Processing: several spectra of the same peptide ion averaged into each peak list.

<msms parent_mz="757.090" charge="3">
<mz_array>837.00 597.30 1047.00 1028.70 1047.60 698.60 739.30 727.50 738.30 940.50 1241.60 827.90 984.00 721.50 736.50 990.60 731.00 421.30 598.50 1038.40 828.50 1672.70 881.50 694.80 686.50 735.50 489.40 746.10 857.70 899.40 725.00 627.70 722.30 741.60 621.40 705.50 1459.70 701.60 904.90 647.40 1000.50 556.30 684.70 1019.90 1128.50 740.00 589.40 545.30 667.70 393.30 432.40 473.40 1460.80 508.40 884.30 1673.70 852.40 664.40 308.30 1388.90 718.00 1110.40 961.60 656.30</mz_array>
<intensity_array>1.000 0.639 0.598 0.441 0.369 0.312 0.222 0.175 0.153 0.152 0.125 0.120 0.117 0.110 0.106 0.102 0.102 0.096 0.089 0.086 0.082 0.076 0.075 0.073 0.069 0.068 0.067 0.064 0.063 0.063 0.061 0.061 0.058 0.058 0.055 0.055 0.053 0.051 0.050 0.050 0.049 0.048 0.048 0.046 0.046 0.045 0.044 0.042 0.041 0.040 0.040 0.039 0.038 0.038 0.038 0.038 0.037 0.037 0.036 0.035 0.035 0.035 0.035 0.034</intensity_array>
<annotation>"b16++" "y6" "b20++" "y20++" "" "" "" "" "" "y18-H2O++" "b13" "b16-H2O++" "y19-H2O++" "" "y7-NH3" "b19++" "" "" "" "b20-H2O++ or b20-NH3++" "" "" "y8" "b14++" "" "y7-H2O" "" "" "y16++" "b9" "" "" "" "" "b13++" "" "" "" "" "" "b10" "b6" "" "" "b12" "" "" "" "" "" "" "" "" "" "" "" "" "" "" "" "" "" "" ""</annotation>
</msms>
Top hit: NVASAIETLTGALFQRPPLISA
Estimated confidence: 90%
Modified residues: none
Calculated mass: 2268.2478 Da
Source protein: H/ACA ribonucleoprotein complex subunit cbf5 (cbf5, O14007)
Order not fixed by the main ion series: N1-V2, A3-I6, E7-L9, G11-A12, Q15-R16, P17-L19, S21-A22

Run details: Species sampled: Schizosaccharomyces pombe. Note that fragmentation was by CID. Low-resolution MS/MS; allow 0.5 m/z on fragment masses.